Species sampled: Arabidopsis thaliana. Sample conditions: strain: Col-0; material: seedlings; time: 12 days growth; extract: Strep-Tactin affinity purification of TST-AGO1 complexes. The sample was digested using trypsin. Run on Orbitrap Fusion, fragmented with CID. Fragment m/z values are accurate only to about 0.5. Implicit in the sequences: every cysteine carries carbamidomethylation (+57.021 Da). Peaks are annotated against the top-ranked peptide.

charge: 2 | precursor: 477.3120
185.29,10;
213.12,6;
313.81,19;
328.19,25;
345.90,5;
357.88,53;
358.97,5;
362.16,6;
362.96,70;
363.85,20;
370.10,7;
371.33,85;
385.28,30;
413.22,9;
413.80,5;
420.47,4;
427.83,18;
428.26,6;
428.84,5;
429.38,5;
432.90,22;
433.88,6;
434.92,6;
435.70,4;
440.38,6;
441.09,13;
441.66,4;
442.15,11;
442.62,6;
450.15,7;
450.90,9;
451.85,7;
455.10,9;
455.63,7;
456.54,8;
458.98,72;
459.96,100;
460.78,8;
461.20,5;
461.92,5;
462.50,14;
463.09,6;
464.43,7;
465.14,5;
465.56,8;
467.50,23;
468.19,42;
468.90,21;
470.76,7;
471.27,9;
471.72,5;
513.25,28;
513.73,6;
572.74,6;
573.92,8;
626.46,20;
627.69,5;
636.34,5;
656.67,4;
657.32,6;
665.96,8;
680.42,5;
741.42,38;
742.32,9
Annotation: 385.28 y3 +PLR | 513.25 y4 +K | 626.46 y5 +I | 313.81 y5++ | 741.42 y6 +D | 371.33 y6++ | 427.83 y7++ +L | 213.12 b2 +VL | 328.19 b3 +D | 185.29 a2 | 413.22 a4 | 468.19 prec-H2O++ | 742.32 y6 isotope
Possible peptides:
  VLDIKPLR (confidence 99%)
Mods: none; Elemental formula: C44H80N12O11; Theoretical neutral mass: 952.6070 Da; Error: +2.6 ppm; Share of listed intensity explained: 34%; Cleavages seen: 5 of 7; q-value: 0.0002; Precursor neutral mass: 952.609 Da; Order not fixed by the main ion series: P6-R8